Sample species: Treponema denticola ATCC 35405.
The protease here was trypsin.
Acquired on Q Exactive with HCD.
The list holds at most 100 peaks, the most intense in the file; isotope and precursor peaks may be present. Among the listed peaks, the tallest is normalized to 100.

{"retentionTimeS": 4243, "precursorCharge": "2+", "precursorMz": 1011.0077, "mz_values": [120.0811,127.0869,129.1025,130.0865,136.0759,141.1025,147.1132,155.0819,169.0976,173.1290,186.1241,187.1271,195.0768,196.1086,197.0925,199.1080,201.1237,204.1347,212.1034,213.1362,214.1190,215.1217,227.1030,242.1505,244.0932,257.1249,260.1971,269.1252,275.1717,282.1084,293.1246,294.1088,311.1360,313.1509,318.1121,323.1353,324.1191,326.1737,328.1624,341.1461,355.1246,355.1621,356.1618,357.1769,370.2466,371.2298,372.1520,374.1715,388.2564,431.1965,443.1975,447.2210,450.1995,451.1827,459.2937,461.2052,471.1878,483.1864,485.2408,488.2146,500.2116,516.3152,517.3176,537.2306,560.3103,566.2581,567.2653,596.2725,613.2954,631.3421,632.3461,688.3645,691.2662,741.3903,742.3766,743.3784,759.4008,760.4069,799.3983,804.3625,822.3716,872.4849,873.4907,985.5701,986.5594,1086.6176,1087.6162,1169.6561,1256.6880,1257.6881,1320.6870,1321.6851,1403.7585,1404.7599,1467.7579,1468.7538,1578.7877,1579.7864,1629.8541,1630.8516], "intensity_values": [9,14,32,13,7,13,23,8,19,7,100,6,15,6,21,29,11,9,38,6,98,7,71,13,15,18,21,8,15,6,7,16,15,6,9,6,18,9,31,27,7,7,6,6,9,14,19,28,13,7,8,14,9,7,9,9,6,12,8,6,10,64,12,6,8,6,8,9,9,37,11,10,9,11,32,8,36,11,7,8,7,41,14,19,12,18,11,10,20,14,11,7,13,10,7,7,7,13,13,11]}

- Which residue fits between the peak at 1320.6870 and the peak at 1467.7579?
  Delta = 147.0709; match: phenylalanine (F) (residue mass 147.0684).

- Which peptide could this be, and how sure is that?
  NVNPEFSM[Oxidation]TLIQDGAQIK (99%)

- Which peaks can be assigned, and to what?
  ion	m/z
a2	186.1241
b2	214.1190
int PE	227.1030
y5	516.3152
y8	872.4849
int NP	212.1034
y6	631.3421
y7	759.4008
y7-NH3	742.3766
y1-H2O	129.1025
b3	328.1624
int PE-CO	199.1080
int PEF	374.1715
int NPE	341.1461
y1	147.1132
b2-NH3	197.0925
y2	260.1971
y12-CH4SO	1256.6880
y9	985.5701
int QDGA	372.1520
y10	1086.6176
int GAQ	257.1249
int QD	244.0932
b3-NH3	311.1360
y8 isotope	873.4907
y3-NH3	371.2298
y12-CH4SO isotope	1257.6881
y13-CH4SO	1403.7585
int IQ	242.1505
y1-NH3	130.0865
y3	388.2564
y14-H2O isotope	1579.7864
y15-CH4SO	1629.8541
y5 isotope	517.3176
y7-H2O	741.3903
y10 isotope	1087.6162
y12	1320.6870
y15-CH4SO isotope	1630.8516
y6 isotope	632.3461
y7 isotope	760.4069
y11-CH4SO	1169.6561
y13-CH4SO isotope	1404.7599
y3-H2O	370.2466
y4	459.2937
int PEFS	461.2052
imm F	120.0811
y7-NH3 isotope	743.3784
b2 isotope	215.1217
y12 isotope	1321.6851
y14-H2O	1578.7877
y13 isotope	1468.7538
y13	1467.7579
b2-H2O	196.1086
int NPEF	488.2146
b5-NH3	537.2306
int PEF-H2O	356.1618
int IQD	357.1769
int NPE-H2O	323.1353
a2 isotope	187.1271

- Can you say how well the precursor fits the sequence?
  The theoretical value, m/z 1011.0040, yields a relative error of +3.6 ppm.

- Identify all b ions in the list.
  b2 and b3.

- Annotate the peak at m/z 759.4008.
  That peak, m/z 759.4008, is y7: the last 7 residues (QDGAQIK), charge 1+.